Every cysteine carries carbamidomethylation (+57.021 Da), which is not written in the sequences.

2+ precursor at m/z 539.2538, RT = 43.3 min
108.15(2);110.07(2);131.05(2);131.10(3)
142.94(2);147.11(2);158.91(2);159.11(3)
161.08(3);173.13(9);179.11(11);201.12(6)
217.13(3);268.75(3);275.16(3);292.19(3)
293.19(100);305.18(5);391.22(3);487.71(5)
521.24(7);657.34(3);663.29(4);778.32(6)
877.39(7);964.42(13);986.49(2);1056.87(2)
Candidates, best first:
#1 ISVDNEDGTK (very likely, 90%)
Modifications: none; Elemental formula: C43H72N12O20; Monoisotopic mass: 1076.4986 Da; Bonds covered: 6 of 9; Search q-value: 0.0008; Precursor neutral mass: 1076.493 Da; Order not fixed by the main ion series: N5-D7, G8-T9
Peak labels:
- y1, 147.11
- y3, 305.18
- y6, 663.29
- y7, 778.32
- y8, 877.39
- y9, 964.42
- b2, 201.12
- a2, 173.13

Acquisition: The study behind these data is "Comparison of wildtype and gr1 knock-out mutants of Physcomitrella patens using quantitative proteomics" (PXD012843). Sample from Physcomitrium patens. The sample: material: protonema; treatment: low light; mixed genotypes: wild type background (plastid roGFP2 sensor line) and gr1 knockout. Proteolytic enzyme: trypsin. Instrument: Q Exactive (fragmentation by HCD).